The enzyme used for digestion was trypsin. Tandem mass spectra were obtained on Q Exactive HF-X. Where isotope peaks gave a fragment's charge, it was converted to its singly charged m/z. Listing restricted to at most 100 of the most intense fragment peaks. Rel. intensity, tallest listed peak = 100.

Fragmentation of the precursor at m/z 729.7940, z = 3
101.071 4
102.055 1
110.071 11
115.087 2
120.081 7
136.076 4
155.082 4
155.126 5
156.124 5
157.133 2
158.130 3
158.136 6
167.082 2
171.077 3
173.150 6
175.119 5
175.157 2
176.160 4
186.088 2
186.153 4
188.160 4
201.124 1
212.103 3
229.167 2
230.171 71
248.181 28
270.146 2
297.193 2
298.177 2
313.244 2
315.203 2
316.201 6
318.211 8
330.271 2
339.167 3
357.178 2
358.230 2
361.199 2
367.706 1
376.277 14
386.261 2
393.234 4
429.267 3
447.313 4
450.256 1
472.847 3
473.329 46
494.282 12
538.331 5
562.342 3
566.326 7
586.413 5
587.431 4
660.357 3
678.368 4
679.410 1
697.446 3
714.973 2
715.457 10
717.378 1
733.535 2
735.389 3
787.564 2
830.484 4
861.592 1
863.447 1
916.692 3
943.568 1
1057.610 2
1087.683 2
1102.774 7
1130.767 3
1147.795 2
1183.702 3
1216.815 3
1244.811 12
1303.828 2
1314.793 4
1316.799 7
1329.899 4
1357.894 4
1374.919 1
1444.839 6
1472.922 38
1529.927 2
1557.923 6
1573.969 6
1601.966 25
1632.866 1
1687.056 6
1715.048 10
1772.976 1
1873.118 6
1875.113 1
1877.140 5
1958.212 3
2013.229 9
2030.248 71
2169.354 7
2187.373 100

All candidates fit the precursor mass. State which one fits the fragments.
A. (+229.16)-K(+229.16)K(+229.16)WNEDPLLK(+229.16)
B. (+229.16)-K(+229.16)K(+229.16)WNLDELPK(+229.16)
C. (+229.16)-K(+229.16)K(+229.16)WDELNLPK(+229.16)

It is B, (+229.16)-K(+229.16)K(+229.16)WNLDELPK(+229.16). b and y ions matched: 7 for A, 16 for B and 9 for C.

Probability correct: 0.99
Marked peaks:
376.277	y1
473.329	y2
586.413	y3
715.457	y4
358.230	y4++
830.484	y5
943.568	y6
1057.610	y7
587.431	b1
472.847	b2++
1130.767	b3
1244.811	b4
1357.894	b5
1472.922	b6
1601.966	b7
1715.048	b8
697.446	y4-H2O
916.692	a2
1102.774	a3
1216.815	a4
1329.899	a5
1573.969	a7
1687.056	a8
2187.373	prec
102.055	E immonium
230.171	cleaved tag